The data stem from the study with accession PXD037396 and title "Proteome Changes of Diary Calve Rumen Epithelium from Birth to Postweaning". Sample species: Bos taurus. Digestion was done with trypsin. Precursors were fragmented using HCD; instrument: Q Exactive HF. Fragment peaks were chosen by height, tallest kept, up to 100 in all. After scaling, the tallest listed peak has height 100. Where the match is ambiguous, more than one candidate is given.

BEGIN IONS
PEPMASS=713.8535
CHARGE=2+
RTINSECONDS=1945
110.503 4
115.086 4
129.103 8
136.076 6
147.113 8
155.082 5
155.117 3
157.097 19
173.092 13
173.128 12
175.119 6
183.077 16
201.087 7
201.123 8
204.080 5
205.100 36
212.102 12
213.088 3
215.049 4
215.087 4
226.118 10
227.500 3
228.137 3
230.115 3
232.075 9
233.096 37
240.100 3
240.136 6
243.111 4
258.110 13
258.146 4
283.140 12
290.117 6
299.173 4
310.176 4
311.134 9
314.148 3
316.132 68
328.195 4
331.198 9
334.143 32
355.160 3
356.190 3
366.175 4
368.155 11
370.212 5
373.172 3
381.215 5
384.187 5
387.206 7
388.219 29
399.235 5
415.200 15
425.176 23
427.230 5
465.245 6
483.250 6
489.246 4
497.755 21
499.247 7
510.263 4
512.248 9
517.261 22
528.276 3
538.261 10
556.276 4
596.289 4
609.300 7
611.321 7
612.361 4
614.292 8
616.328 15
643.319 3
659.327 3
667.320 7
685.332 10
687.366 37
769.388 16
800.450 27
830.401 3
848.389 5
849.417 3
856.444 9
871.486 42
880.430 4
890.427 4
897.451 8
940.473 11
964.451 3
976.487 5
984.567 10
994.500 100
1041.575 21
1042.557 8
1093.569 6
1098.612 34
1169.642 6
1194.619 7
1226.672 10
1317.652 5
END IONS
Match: TMTVPQGTVMAYK
Probability correct: 0.99
Modifications: none; Precursor mass error: -5.0 ppm; Explained intensity: 40%; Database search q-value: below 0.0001; Organism: Bos taurus
Matched peaks: y1-H2O+ (129.103), Y immonium (136.076), y1+ (147.113), a2+ (205.100), b2-H2O+ (215.087), b2+ (233.096), int. GTV-H2O (240.136), int. GTV (258.146), int. PQG (283.140), y2+ (310.176), b3-H2O+ (316.132), b3+ (334.143), y3+ (381.215), int. PQGT (384.187), b4-H2O+ (415.200), y9-NH3++ (489.246), y9++ (497.755), y4+ (512.248), y5+ (611.321), int. PQGTVM (614.292), y7+ (769.388), y8-NH3+ (880.430), y8+ (897.451), y9-H2O+ (976.487), y9+ (994.500), y10+ (1093.569), y11+ (1194.619)
Probably mixed in: EAGAGGLAIAVEGPSK (2+), giving b2+ (201.087), b3+ (258.110), y3+ (331.198), y4+ (388.219), y5+ (517.261), b7+ (556.276), y6+ (616.328), y7+ (687.366), y8+ (800.450), y9+ (871.486), y10+ (984.567), y12+ (1098.612), y14+ (1226.672)